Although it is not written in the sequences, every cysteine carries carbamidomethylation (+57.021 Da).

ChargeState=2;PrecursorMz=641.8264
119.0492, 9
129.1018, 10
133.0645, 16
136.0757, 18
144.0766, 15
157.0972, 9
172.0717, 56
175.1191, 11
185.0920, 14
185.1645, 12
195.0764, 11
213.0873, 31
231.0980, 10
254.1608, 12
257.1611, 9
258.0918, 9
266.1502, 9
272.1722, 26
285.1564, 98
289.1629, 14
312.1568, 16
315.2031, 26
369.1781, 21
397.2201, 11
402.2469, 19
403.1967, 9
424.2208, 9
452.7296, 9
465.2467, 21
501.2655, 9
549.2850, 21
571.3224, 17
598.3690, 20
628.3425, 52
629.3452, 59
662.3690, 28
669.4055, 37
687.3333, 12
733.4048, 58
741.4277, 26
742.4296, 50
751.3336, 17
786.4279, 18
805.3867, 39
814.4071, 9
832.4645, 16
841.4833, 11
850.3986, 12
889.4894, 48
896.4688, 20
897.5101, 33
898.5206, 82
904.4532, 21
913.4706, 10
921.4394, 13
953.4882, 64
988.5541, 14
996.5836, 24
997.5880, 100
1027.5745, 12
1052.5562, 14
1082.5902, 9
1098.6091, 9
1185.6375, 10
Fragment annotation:
| m/z | ion |
|---|---|
| 175.1191 | y1+ |
| 289.1629 | y3+ |
| 402.2469 | y4+ |
| 549.2850 | y5+ |
| 662.3690 | y6+ |
| 733.4048 | y7+ |
| 896.4688 | y8+ |
| 953.4882 | y9+ |
| 1052.5562 | y10+ |
| 231.0980 | b2+ |
| 598.3690 | y6-CH4SO+ |
| 669.4055 | y7-CH4SO+ |
| 832.4645 | y8-CH4SO+ |
| 889.4894 | y9-CH4SO+ |
| 988.5541 | y10-CH4SO+ |
| 213.0873 | b2-H2O+ |
| 312.1568 | b3-H2O+ |
| 369.1781 | b4-H2O+ |
| 136.0757 | Y immonium |
Possible identities: {"ETVGYALM[+15.9949]IGGR": "very high, 99%"}
PTMs: oxidation on M8; Formula: C55H91N15O18S; Precursor mass error: -0.4 ppm; Explained intensity: 31%; Bonds covered: 9 of 11; From protein: Transcriptional regulator Rv0485 (Rv0485, P9WKV1); Residues: 243-254; Organism: Mycobacterium tuberculosis
Probable second peptide in the scan: NGIVGVIGPNGVGK, charge 2, m/z 640.87; its peaks: b2+ 172.0717, b3+ 285.1564, y6+ 571.3224, y7+ 628.3425, y8+ 741.4277, y11+ 996.5836

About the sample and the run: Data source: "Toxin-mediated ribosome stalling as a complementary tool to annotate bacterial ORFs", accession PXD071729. The sample comes from Mycobacterium tuberculosis H37Rv. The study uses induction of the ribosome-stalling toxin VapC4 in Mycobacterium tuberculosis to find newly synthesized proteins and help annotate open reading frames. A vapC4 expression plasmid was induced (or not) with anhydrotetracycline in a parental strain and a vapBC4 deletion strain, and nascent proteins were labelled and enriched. Protease used: trypsin. The data come from Orbitrap Eclipse.